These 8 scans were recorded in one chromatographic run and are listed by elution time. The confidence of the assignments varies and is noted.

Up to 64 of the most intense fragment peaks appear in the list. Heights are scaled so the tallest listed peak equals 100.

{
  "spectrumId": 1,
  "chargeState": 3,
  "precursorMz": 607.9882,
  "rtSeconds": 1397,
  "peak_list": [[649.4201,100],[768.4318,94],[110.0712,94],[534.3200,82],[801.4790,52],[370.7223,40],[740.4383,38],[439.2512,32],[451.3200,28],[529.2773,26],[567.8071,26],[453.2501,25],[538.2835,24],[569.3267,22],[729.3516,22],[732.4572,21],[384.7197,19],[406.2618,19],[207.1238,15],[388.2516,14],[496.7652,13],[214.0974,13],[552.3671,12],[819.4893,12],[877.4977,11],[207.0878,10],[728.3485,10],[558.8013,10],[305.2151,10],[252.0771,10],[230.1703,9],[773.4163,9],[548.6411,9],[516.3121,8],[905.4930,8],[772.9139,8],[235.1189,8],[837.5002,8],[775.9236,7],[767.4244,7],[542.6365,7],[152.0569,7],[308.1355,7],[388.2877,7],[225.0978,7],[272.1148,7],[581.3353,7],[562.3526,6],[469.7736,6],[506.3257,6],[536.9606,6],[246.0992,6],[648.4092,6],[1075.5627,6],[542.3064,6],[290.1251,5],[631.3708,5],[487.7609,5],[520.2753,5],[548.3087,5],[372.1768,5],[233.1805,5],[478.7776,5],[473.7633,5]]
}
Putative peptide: (+304.21)-TQPHHST(+79.97)PTK(+304.21)
Confidence in the match: 95%
Next best: -
Fragment matches: Imm-H = 110.0712, internal-HS-H2O = 207.0878, internal-PH-CO = 207.1238, internal-HS = 225.0978, internal-PH = 235.1189, cleaved tag = 305.2151, internal-PHH = 372.1768, b(4)^2+ = 384.7197, b(1) = 406.2618, y(1) = 451.3200, b(5)^2+ = 453.2501, y(6)-H3PO4^2+ = 478.7776, b(6)-H2O^2+ = 487.7609, b(6)^2+ = 496.7652, a(2) = 506.3257, b(2)-H2O = 516.3121, b(2) = 534.3200, b(7)-H3PO4^2+ = 538.2835, y(2) = 552.3671, b(3) = 631.3708, y(3) = 649.4201, y(4)-H3PO4 = 732.4572, a(4) = 740.4383, b(4) = 768.4318, y(5)-H3PO4 = 819.4893, a(5) = 877.4977, b(5) = 905.4930, b(7)-H3PO4 = 1075.5627

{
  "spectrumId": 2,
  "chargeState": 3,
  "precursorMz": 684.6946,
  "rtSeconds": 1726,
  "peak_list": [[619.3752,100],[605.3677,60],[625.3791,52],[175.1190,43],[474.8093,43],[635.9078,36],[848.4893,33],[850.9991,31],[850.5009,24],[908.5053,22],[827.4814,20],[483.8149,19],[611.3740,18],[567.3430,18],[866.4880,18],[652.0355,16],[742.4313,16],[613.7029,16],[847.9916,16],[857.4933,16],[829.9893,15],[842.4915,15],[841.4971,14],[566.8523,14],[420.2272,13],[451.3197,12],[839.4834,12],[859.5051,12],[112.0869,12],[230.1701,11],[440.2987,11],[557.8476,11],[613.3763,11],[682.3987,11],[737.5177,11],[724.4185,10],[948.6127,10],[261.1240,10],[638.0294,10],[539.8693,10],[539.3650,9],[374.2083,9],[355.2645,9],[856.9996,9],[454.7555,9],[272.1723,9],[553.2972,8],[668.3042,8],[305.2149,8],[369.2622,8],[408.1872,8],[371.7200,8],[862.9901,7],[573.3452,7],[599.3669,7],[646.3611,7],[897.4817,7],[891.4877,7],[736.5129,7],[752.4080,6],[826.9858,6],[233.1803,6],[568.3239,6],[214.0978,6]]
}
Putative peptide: (+304.21)-K(+304.21)AAS(+79.97)PS(+79.97)PQSVRR
Confidence in the match: 85%
Next best: -
Fragment matches: Imm-R-NH3 = 112.0869, y(1) = 175.1190, cleaved tag = 305.2149, b(1)^2+ = 369.2622, y(6)^2+ = 371.7200, b(3)^2+ = 440.2987, y(8)-H3PO4^2+ = 454.7555, b(4)-H3PO4^2+ = 474.8093, internal-PQSVR = 568.3239, p-H3PO4^3+ = 652.0355, y(6)-H2O = 724.4185, b(1) = 737.5177, y(6) = 742.4313, y(8)-H3PO4 = 908.5053, b(4)-H3PO4 = 948.6127

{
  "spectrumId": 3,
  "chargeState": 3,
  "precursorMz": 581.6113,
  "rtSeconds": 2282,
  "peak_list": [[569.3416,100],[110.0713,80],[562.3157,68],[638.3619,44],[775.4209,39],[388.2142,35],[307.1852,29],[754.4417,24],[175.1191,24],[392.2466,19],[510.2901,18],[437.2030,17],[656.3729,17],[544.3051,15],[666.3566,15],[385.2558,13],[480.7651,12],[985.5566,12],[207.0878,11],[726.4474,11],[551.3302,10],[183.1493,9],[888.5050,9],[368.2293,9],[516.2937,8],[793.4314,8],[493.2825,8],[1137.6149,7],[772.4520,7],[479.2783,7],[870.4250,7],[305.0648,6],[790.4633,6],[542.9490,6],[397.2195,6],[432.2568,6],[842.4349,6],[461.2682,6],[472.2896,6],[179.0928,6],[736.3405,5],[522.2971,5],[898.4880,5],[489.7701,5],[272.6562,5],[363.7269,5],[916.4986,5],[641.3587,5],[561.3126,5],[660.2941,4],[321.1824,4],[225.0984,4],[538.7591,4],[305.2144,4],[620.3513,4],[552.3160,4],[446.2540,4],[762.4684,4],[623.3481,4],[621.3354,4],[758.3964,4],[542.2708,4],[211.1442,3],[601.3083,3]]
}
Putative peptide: (+304.21)-SST(+79.97)PLHS(+79.97)PSPIR
Confidence in the match: 95%
Next best: -
Fragment matches: Imm-H = 110.0713, y(1) = 175.1191, internal-PL-CO = 183.1493, internal-PL = 211.1442, internal-HS(+79.97) = 305.0648, cleaved tag = 305.2144, y(3)-NH3 = 368.2293, y(3) = 385.2558, y(7)-H3PO4^2+ = 388.2142, b(1) = 392.2466, y(7)^2+ = 437.2030, b(2)-H2O = 461.2682, y(4) = 472.2896, b(2) = 479.2783, y(9)-H3PO4^2+ = 493.2825, b(7)-H3PO4^2+ = 538.7591, y(9)^2+ = 542.2708, y(5)-H2O = 551.3302, y(5)-NH3 = 552.3160, b(3)-H3PO4 = 562.3157, y(5) = 569.3416, y(6)-H3PO4 = 638.3619, b(3) = 660.2941, y(6) = 736.3405, b(5)-H3PO4 = 772.4520, y(7)-H3PO4 = 775.4209, a(5) = 842.4349, b(5) = 870.4250, y(8)-H3PO4 = 888.5050, y(9)-H3PO4 = 985.5566

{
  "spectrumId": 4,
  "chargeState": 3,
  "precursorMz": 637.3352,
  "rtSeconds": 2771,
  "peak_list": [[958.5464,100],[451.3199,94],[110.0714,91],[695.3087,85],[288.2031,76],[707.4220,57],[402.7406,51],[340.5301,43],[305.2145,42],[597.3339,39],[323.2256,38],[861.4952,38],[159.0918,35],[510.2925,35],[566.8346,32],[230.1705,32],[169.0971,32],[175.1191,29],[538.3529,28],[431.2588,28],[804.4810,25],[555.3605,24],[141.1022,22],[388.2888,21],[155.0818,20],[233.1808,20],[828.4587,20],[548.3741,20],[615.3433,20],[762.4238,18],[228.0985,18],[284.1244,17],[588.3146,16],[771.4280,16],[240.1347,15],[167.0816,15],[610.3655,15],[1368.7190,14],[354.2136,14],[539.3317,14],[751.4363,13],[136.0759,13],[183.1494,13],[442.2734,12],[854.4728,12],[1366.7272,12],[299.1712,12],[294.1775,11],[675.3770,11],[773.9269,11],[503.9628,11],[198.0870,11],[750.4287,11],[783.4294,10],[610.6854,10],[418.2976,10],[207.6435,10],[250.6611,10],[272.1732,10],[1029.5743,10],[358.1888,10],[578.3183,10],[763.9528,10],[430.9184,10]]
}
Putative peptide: (+304.21)-GS(+79.97)PSPAAPGPPAGPLPR
Confidence in the match: 90%
Next best: (+304.21)-GSPS(+79.97)PAAPGPPAGPLPR (prob. 10%)
Positional isomers that this scan does not fully resolve.
Fragment matches for the leading candidate: y(1) = 175.1191, internal-PAA = 240.1347, y(2) = 272.1732, cleaved tag = 305.2145, y(7)^2+ = 354.2136, y(8)^2+ = 402.7406, y(5) = 539.3317, y(6) = 610.3655, b(4)-H3PO4 = 615.3433, b(4)-H2O = 695.3087, y(7) = 707.4220, b(6)-H3PO4 = 783.4294, y(8) = 804.4810, b(7)-H3PO4 = 854.4728, y(9) = 861.4952, y(10) = 958.5464, y(11) = 1029.5743

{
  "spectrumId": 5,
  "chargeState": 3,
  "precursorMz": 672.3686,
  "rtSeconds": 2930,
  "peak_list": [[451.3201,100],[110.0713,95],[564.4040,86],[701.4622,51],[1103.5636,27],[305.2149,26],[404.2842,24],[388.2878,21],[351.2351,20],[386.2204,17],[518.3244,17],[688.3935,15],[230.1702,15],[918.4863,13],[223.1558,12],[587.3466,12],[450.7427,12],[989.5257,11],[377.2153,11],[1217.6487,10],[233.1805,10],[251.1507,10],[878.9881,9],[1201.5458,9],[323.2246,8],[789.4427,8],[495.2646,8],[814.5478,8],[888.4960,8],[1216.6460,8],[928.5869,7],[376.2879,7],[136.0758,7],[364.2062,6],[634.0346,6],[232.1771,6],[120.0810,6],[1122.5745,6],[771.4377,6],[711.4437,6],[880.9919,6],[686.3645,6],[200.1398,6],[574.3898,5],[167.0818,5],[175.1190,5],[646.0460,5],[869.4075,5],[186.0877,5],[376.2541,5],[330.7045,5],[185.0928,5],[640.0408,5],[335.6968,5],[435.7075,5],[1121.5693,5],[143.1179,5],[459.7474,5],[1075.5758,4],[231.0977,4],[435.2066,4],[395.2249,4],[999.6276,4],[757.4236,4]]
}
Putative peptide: (+304.21)-VNS(+79.97)TTEANIHLK(+304.21)
Confidence in the match: 75%
Next best: (+304.21)-VNST(+79.97)TEANIHLK(+304.21) (prob. 20%); (+304.21)-VNSTT(+79.97)EANIHLK(+304.21) (prob. 5%)
Positional isomers that this scan does not fully resolve.
Fragment matches for the leading candidate: Imm-H = 110.0713, internal-AN = 186.0877, internal-IH-CO = 223.1558, internal-TE = 231.0977, internal-IH = 251.1507, cleaved tag = 305.2149, y(3)^2+ = 351.2351, a(1) = 376.2879, b(1) = 404.2842, y(1) = 451.3201, b(2) = 518.3244, y(2) = 564.4040, b(3)-H3PO4 = 587.3466, b(4)-H3PO4 = 688.3935, y(3) = 701.4622, y(11)-H3PO4^2+ = 757.4236, b(5)-H3PO4 = 789.4427, y(4) = 814.5478, b(5)-H2O = 869.4075, b(6)-H3PO4 = 918.4863, y(5) = 928.5869, b(7)-H3PO4 = 989.5257, y(6) = 999.6276, b(8)-H3PO4 = 1103.5636, b(8) = 1201.5458, b(9)-H3PO4 = 1216.6460, b(9)-H3PO4 13C = 1217.6487

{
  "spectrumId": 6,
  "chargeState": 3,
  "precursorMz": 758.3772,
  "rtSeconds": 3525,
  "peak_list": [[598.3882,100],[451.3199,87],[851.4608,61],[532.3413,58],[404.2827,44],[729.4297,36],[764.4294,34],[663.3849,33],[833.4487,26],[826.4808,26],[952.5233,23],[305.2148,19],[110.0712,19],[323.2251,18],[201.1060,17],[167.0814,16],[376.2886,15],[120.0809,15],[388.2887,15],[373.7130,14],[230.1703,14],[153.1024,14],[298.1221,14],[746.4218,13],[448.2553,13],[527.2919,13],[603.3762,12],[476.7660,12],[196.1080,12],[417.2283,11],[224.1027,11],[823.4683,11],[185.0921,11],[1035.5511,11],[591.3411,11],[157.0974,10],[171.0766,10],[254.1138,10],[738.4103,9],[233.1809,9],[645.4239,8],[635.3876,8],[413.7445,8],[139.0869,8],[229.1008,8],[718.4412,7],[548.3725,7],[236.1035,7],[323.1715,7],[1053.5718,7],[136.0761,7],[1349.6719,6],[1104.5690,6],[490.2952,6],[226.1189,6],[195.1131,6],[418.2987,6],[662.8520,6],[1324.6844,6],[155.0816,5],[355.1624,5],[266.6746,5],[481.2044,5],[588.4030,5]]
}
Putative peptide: (+304.21)-VQMTSPSSTGS(+79.97)PMFK(+304.21)
Confidence in the match: 99%
Next best: -
Fragment matches: Imm-F = 120.0809, internal-SP-CO = 157.0974, internal-SP-H2O = 167.0814, internal-SP = 185.0921, internal-PM-CO = 201.1060, internal-PM = 229.1008, cleaved tag = 305.2148, a(1) = 376.2886, b(1) = 404.2827, y(4)^2+ = 413.7445, y(5)-H3PO4^2+ = 448.2553, y(1) = 451.3199, y(6)-H3PO4^2+ = 476.7660, y(7)-H3PO4^2+ = 527.2919, b(2) = 532.3413, y(2) = 598.3882, a(3) = 635.3876, y(10)-H3PO4^2+ = 662.8520, b(3) = 663.3849, y(3) = 729.4297, b(4)-H2O = 746.4218, b(4) = 764.4294, a(5) = 823.4683, y(4) = 826.4808, b(5)-H2O = 833.4487, b(5) = 851.4608, y(6)-H3PO4 = 952.5233, b(7) = 1035.5511, y(7)-H3PO4 = 1053.5718, b(8)-H2O = 1104.5690, y(10)-H3PO4 = 1324.6844, b(11)-H3PO4 = 1349.6719

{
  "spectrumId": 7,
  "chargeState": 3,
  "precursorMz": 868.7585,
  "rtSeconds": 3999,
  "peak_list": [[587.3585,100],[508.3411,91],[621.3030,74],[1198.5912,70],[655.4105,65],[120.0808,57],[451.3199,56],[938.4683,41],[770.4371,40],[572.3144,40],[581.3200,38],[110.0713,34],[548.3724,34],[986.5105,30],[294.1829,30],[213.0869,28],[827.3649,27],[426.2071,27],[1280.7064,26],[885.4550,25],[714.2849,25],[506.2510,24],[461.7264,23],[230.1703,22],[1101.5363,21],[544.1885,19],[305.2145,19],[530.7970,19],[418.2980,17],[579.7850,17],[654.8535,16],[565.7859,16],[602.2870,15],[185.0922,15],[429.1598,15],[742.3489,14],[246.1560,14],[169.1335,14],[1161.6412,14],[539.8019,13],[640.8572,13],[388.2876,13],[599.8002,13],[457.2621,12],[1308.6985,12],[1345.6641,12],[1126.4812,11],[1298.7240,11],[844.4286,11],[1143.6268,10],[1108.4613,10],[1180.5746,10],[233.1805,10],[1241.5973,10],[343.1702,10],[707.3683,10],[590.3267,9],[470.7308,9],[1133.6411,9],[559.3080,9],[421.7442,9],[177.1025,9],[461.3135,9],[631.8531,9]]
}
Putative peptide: (+304.21)-RGS(+79.97)PSAAFTFPDTDDFGK(+304.21)
Confidence in the match: 99%
Next best: -
Fragment matches: Imm-F = 120.0808, internal-PS = 185.0922, internal-PD = 213.0869, b(3)-H3PO4^2+ = 294.1829, cleaved tag = 305.2145, b(3)^2+ = 343.1702, b(6)-H3PO4^2+ = 421.7442, b(5)-H2O^2+ = 426.2071, internal-PDTD = 429.1598, y(1) = 451.3199, b(7)-H3PO4^2+ = 457.2621, b(1) = 461.3135, b(6)-H2O^2+ = 461.7264, b(6)^2+ = 470.7308, b(7)^2+ = 506.2510, y(2) = 508.3411, b(8)-H3PO4^2+ = 530.7970, internal-PDTDD = 544.1885, b(8)^2+ = 579.7850, b(9)-H3PO4^2+ = 581.3200, b(3)-H3PO4 = 587.3585, y(8)^2+ = 599.8002, b(9)-H2O^2+ = 621.3030, b(10)-H3PO4^2+ = 654.8535, y(3) = 655.4105, y(4) = 770.4371, y(6) = 986.5105, y(7) = 1101.5363, b(9)-H3PO4 = 1161.6412, y(8)-H2O = 1180.5746, y(8) = 1198.5912, b(9)-H2O = 1241.5973, b(10)-H3PO4 = 1308.6985, y(9) = 1345.6641

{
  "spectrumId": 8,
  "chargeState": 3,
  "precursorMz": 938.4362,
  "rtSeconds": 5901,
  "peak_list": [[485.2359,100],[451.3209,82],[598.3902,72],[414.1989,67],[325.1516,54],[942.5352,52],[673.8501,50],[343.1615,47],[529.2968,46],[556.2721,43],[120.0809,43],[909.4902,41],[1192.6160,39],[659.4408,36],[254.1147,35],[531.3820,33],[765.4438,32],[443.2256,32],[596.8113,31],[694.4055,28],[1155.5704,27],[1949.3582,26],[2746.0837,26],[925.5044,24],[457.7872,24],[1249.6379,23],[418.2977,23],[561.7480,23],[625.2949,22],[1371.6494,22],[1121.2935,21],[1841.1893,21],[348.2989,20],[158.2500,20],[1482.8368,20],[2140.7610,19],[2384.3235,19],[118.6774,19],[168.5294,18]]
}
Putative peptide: (+42.01)-AASAAAASAAAASAASGS(+79.97)PGPGEGSAGGEK(+304.21)
Confidence in the match: 40%
Next best: (+42.01)-AASAAAASAAAAS(+79.97)AASGSPGPGEGSAGGEK(+304.21) (prob. 25%); (+42.01)-AASAAAASAAAASAAS(+79.97)GSPGPGEGSAGGEK(+304.21) (prob. 20%); (+42.01)-AASAAAAS(+79.97)AAAASAASGSPGPGEGSAGGEK(+304.21) (prob. 10%)
Positional isomers that this scan does not fully resolve.
Fragment matches for the leading candidate: b(3)-H2O = 254.1147, b(4)-H2O = 325.1516, b(4) = 343.1615, b(5) = 414.1989, y(1) = 451.3209, b(6) = 485.2359, b(7) = 556.2721, y(10)^2+ = 596.8113, b(8)-H2O = 625.2949, y(12)^2+ = 673.8501, y(4) = 694.4055, y(5) = 765.4438, y(7) = 909.4902, y(10) = 1192.6160, y(11) = 1249.6379

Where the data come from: Taxon: Homo sapiens. CSK lysis, reduction/alkylation, LysC/trypsin digestion, TMTpro 16plex labelling, pooling, high pH reversed-phase fractionation, Fe-NTA phosphopeptide enrichment; nanoLC on Aurora C18, 100 min gradient, Orbitrap Exploris 480 turboTMTpro, HCD. The sample: strain: HEC-50B; material: cells; time: 12 days culture; extract: phosphopeptides (Fe-NTA enrichment); mixed conditions: wild type and MAPK14 knockout, 2D monolayer and 3D spheroid; fraction: 4. The protease here was trypsin. Instrument = Orbitrap Exploris 480; fragmentation = HCD.